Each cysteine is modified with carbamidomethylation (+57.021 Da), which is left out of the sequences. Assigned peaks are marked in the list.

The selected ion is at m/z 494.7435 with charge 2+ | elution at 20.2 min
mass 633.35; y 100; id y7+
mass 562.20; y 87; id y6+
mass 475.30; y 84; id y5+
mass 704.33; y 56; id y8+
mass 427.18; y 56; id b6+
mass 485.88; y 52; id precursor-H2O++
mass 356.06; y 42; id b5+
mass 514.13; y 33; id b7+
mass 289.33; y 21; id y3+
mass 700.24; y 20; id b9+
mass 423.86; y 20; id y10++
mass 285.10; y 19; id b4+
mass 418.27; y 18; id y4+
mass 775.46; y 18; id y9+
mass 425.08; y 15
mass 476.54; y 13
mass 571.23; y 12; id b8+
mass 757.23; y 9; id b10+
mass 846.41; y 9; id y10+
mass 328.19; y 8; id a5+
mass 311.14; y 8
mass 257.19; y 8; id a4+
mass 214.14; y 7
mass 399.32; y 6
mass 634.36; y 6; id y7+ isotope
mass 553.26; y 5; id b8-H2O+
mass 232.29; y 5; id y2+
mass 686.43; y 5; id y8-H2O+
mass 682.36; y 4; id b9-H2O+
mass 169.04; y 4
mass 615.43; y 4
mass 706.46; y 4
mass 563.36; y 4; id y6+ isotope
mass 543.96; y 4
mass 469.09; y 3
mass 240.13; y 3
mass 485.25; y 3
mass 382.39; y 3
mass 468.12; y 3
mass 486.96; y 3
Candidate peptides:
* AAAAAASGEGGR - 99%
Calculated monoisotopic mass: 987.4734 Da; Protein: Major ampullate spidroin 3B variant 1 (MaSp3B1, A0A8X6QY90); Observed mass: 987.472 Da

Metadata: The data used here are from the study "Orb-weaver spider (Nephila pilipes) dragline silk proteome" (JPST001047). The sample originates from Nephila pilipes. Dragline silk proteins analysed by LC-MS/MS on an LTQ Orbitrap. Recorded for this sample: material: dragline silk. Digestion: trypsin. The mass spectrometer used for acquisition was LTQ Orbitrap. Fragment m/z values are accurate only to about 0.5.